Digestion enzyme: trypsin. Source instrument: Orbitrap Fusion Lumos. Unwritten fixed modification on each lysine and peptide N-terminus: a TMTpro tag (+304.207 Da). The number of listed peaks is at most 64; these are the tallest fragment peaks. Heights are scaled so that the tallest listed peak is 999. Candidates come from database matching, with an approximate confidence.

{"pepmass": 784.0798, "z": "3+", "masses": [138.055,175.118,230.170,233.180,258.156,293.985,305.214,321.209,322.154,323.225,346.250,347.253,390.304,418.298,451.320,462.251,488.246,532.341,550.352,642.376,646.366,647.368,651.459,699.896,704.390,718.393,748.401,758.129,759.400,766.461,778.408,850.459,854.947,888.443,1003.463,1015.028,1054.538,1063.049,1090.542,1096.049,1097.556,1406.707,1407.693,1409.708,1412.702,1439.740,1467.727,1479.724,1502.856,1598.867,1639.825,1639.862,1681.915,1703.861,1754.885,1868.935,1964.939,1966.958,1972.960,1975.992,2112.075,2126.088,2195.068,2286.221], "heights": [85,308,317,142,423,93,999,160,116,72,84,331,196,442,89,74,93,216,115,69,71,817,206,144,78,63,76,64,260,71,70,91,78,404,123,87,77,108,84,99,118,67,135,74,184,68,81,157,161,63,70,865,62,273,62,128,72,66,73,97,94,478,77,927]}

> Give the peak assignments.
175.118 is y1 | 258.156 is y2-CH4SO | 305.214 is intact tag | 322.154 is y2 | 390.304 is a1 | 418.298 is b1 | 488.246 is y4-CH4SO | 532.341 is b2 | 647.368 is b3 | 699.896 is b7^2+ | 704.390 is b4 | 759.400 is y7-CH4SO | 778.408 is precursor-NH3^3+ | 850.459 is b10^2+ | 888.443 is y8-CH4SO | 1003.463 is y9-CH4SO | 1598.867 is b9 | 1639.862 is y12-CH4SO | 1681.915 is b10-H2O | 1703.861 is y12 | 1754.885 is y13-CH4SO | 1868.935 is y14-CH4SO

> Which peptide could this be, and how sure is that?
LNDGFKDEATVTEM[+15.9949]R, probability 0.99

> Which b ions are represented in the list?
b1, b2, b3, b4, b7, b9 and b10.

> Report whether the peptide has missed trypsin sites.
1, on the C-terminal side of K6.

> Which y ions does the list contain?
y1, y2 and y12.